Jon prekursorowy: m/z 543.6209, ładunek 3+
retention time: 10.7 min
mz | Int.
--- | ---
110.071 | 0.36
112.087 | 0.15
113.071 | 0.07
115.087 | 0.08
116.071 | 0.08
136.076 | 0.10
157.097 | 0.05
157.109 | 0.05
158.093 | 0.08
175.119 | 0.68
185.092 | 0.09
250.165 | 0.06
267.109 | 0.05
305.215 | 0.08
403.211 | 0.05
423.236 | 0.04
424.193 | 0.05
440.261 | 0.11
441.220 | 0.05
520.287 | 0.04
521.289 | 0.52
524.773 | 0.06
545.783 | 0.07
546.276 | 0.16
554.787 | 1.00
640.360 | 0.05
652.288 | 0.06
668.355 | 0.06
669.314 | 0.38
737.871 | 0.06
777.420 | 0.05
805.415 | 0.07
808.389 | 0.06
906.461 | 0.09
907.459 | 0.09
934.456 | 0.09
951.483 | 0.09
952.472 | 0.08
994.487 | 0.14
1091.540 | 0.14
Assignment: [+304.2071]-TDPSVRPMHER
Confidence: 90%
Modified residues: a TMTpro tag on the N-terminus; Elemental formula: C62[13C]7H114N20[15N]2O21S; Calculated mass: 1627.8425 Da; Mass error: -1.0 ppm; Share of listed intensity explained: 79%; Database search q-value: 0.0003; Protein: OCIA domain-containing protein 1 (OCIAD1, Q9NX40); Organism: Homo sapiens; Measured neutral mass: 1627.841 Da
Identified fragments: 110.071 -> immonium H | 112.087 -> immonium R-NH3 | 157.097 -> internal PS-CO | 157.109 -> y1-H2O | 158.093 -> y1-NH3 | 175.119 -> y1 | 185.092 -> internal PS | 267.109 -> internal HE | 305.215 -> tag ion | 424.193 -> y3-NH3 | 440.261 -> internal PSVR | 441.220 -> y3 | 521.289 -> b2 | 545.783 -> y9-H2O(2+) | 546.276 -> y9-NH3(2+) | 554.787 -> y9(2+) | 652.288 -> y5-NH3 | 668.355 -> internal PSVRPM | 669.314 -> y5 | 808.389 -> y6-NH3 | 907.459 -> y7-NH3 | 994.487 -> y8-NH3 | 1091.540 -> y9-NH3

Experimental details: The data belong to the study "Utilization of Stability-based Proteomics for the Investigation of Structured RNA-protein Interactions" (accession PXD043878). The sample material stems from Homo sapiens. Peptides were generated by digestion with trypsin. Peptides were fragmented with HCD and the spectra were recorded on Orbitrap Exploris 480.